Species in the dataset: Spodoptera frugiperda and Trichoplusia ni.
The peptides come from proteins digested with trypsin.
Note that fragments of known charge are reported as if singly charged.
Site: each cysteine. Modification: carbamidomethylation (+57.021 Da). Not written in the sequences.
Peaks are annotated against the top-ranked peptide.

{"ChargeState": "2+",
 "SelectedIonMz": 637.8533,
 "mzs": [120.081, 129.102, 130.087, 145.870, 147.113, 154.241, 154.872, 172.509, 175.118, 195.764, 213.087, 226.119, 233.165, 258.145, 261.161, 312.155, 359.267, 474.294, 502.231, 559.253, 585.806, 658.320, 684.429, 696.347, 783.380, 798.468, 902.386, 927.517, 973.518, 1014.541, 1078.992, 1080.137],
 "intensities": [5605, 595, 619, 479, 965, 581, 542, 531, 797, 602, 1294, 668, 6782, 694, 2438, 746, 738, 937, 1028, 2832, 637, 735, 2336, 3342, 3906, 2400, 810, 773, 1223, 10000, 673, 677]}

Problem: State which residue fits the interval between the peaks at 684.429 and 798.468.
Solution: The interval measures 114.039 and matches asparagine (N), residue mass 114.043.

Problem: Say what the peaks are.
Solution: 147.113 y1 +K, 359.267 y3 +LV, 474.294 y4 +D, 684.429 y6 +PI, 798.468 y7 +N, 927.517 y8 +E, 1014.541 y9 +S, 261.161 b2 +FL, 129.102 y1-H2O, 130.087 y1-NH3, 233.165 a2, 120.081 immonium F

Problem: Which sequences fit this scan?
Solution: FLSENPIDLVK (99%)

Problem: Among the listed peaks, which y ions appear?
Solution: y1, y3, y4, y6, y7, y8 and y9.

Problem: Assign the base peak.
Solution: Identity of m/z 1014.541: y9 - the last 9 residues (SENPIDLVK), charge 1+.

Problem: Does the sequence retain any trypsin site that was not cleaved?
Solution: None present.

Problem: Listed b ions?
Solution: b2.